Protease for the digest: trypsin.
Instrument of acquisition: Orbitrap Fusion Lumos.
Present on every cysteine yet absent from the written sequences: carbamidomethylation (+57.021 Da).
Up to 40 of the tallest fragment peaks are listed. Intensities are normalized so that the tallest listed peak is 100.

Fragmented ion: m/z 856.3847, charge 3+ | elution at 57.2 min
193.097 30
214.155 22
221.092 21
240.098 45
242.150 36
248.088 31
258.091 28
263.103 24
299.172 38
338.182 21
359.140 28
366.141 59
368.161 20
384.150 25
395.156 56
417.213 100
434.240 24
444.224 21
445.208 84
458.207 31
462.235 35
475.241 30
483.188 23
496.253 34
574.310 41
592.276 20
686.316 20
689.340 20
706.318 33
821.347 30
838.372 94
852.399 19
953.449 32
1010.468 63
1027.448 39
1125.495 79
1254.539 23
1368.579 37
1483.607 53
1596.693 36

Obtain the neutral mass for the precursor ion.
The neutral mass is 2566.132 Da, from (m/z − 1.00728) × 3.

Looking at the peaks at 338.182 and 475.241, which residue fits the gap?
A difference of 137.059 is observed; it matches histidine (H), residue mass 137.059.

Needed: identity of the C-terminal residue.
Arginine [R].

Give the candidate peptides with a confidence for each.
QQGSIPCTVIDNEN(+0.98)GTYDVHYR
Match confidence: 0.99

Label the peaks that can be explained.
338.18 y2, 475.24 y3, 574.31 y4, 689.34 y5, 852.40 y6, 953.45 y7, 1010.47 y8, 1125.50 y9, 1254.54 y10, 1368.58 y11, 1483.61 y12, 1596.69 y13, 1027.45 y17++, 240.10 b2-NH3, 384.15 b4-NH3, 496.25 b5-H2O, 258.09 int PC, 359.14 int PCT, 458.21 int SIPC, 686.32 int PCTVID

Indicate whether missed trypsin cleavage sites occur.
No, none.

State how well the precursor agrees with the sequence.
Calculation gives m/z 856.3871, hence an error of -2.8 ppm.

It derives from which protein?
Filamin 2, putative (EHI_104630, C4LZ72), residues 715 to 736.